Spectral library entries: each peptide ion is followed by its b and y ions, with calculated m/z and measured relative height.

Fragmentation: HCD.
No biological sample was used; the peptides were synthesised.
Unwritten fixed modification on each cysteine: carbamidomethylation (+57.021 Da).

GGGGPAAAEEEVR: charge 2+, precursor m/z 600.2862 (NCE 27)
	172.072,22 "b3"
	175.119,75 "y1"
	229.093,131 "b4"
	274.187,117 "y2"
	326.146,70 "b5"
	397.183,223 "b6"
	403.230,71 "y3"
	468.220,300 "b7"
	486.243,999 "y9^2"
	514.754,193 "y10^2"
	532.273,115 "y4"
	539.257,116 "b8"
	543.265,89 "y11^2"
	571.775,30 "y12^2"
	661.315,355 "y5"
	668.300,43 "b9"
	732.352,999 "y6"
	803.389,533 "y7"
	874.427,156 "y8"
	971.479,260 "y9"

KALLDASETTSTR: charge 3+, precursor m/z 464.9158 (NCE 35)
	175.119,218 "y1"
	200.139,46 "b2"
	232.627,35 "y4^2"
	271.171,25 "b5^2"
	276.167,125 "y2"
	283.151,29 "y5^2"
	313.223,130 "b3"
	350.205,19 "b7^2"
	363.199,634 "y3"
	426.307,175 "b4"
	464.246,932 "y4"
	465.251,263 "b9^2"
	541.334,370 "b5"
	565.294,999 "y5"
	612.372,263 "b6"
	632.823,26 "y12^2"
	694.337,241 "y6"
	699.404,177 "b7"
	781.369,98 "y7"
	828.446,107 "b8"

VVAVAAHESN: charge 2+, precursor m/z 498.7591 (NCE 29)
	133.061,58 "y1"
	199.144,662 "b2"
	220.093,14 "y2"
	270.181,328 "b3"
	349.135,10 "y3"
	364.172,29 "y7^2"
	369.250,29 "b4"
	399.691,13 "y8^2"
	449.225,11 "y9^2"
	486.194,219 "y4"
	557.231,145 "y5"
	628.269,387 "y6"
	727.337,224 "y7"
	777.425,9 "b8"
	798.374,999 "y8"
	864.457,27 "b9"
	897.442,94 "y9"

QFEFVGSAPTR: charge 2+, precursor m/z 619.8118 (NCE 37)
	175.119,174 "y1"
	373.219,128 "y3"
	444.257,69 "y4"
	531.289,93 "y5"
	588.310,999 "y6"
	687.378,302 "y7"
	834.447,101 "y8"

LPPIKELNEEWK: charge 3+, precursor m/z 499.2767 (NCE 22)
	147.113,10 "y1"
	211.144,350 "b2"
	308.197,5 "b3"
	333.192,52 "y2"
	339.713,3 "b6^2"
	353.164,1 "y5^2"
	396.255,3 "b7^2"
	409.706,1 "y6^2"
	421.281,3 "b4"
	453.276,1 "b8^2"
	474.227,1 "y7^2"
	517.798,2 "b9^2"
	538.275,32 "y8^2"
	549.376,1 "b5"
	582.319,8 "b10^2"
	591.277,5 "y4"
	594.817,16 "y9^2"
	643.343,999 "y10^2"
	675.359,1 "b11^2"
	691.869,157 "y11^2"
	705.320,7 "y5"
	818.404,4 "y6"
	947.447,9 "y7"
	1075.542,13 "y8"
	1188.626,1 "y9"

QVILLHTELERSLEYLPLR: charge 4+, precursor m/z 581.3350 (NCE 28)
	175.119,71 "y1"
	193.132,77 "y3^2"
	228.134,89 "b2"
	249.674,21 "y4^2"
	288.203,8 "y2"
	341.218,10 "b3"
	352.726,18 "b6^2"
	385.256,519 "y3"
	454.302,6 "b4"
	498.340,53 "y4"
	540.298,29 "y13^3"
	573.835,47 "y9^2"
	585.984,595 "y14^3"
	623.679,457 "y15^3"
	638.356,73 "y10^2"
	661.374,999 "y16^3"
	694.898,195 "y11^2"
	699.069,923 "y17^3"
	732.091,82 "y18^3"
	759.420,269 "y12^2"
	790.446,55 "y6"
	809.944,724 "y13^2"
	878.473,233 "y14^2"
	935.015,112 "y15^2"
	990.562,17 "y8"
	991.557,33 "y16^2"

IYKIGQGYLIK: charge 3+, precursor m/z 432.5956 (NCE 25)
	147.113,90 "y1"
	260.197,42 "y2"
	268.676,5 "y4^2"
	277.155,28 "b2"
	352.211,6 "b6^2"
	361.216,3 "y6^2"
	373.281,30 "y3"
	380.721,2 "b7^2"
	405.250,74 "b3"
	446.269,7 "y8^2"
	462.253,13 "b8^2"
	510.316,406 "y9^2"
	518.334,4 "b4"
	518.795,3 "b9^2"
	536.344,15 "y4"
	575.337,2 "b10^2"
	591.848,999 "y10^2"
	593.366,73 "y5"
	703.414,3 "b6"
	721.424,13 "y6"
	760.435,16 "b7"
	778.446,158 "y7"
	891.530,244 "y8"
	923.499,28 "b8"
	1036.583,34 "b9"

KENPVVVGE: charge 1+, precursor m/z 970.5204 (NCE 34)
	148.060,11 "y1"
	205.082,46 "y2"
	258.145,117 "b2"
	304.150,42 "y3"
	372.188,518 "b3"
	403.219,65 "y4"
	469.241,102 "b4"
	568.309,591 "b5"
	599.340,305 "y6"
	667.377,999 "b6"
	713.383,28 "y7"
	766.446,649 "b7"
	823.467,75 "b8"